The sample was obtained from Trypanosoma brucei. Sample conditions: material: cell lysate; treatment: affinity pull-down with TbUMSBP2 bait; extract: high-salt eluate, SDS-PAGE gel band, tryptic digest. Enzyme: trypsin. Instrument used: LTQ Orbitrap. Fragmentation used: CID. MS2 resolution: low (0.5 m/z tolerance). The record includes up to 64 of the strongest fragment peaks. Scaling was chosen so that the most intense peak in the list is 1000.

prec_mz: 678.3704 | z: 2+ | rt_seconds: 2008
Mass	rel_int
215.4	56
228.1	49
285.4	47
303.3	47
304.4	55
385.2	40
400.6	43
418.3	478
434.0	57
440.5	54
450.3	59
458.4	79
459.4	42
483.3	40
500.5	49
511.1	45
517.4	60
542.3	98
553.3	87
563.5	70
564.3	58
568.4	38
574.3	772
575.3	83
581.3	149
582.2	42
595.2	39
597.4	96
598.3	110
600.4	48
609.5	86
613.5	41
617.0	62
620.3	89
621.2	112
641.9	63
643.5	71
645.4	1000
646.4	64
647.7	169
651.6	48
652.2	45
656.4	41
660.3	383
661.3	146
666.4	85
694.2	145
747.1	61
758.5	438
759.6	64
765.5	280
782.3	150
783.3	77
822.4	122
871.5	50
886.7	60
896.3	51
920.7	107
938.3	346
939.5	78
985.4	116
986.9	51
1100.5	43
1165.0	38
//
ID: GVVDNLIAGVNER
Confidence: 99%
PTMs: none; Theoretical neutral mass: 1354.7205 Da; Mass error: +4.3 ppm; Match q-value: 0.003; Source protein: Heat shock protein 100 (HSP100, P31543); Protein positions: 772-784; Organism: Trypanosoma brucei; Precursor neutral mass: 1354.726 Da
What each peak is:
* 228.1 = a(3)
* 418.3 = y(3)
* 517.4 = y(4)
* 574.3 = y(5)
* 575.3 = y(5) M+1
* 581.3 = b(6)-NH3
* 582.2 = b(6)-NH3 M+1
* 598.3 = b(6)
* 600.4 = y(11)++
* 645.4 = y(6)
* 646.4 = y(6) M+1
* 694.2 = b(7)-NH3
* 758.5 = y(7)
* 759.6 = y(7) M+1
* 765.5 = b(8)-NH3
* 782.3 = b(8)
* 783.3 = b(8) M+1
* 822.4 = b(9)-NH3
* 871.5 = y(8)
* 920.7 = b(10)-H2O
* 938.3 = b(10)
* 985.4 = y(9)
* 1100.5 = y(10)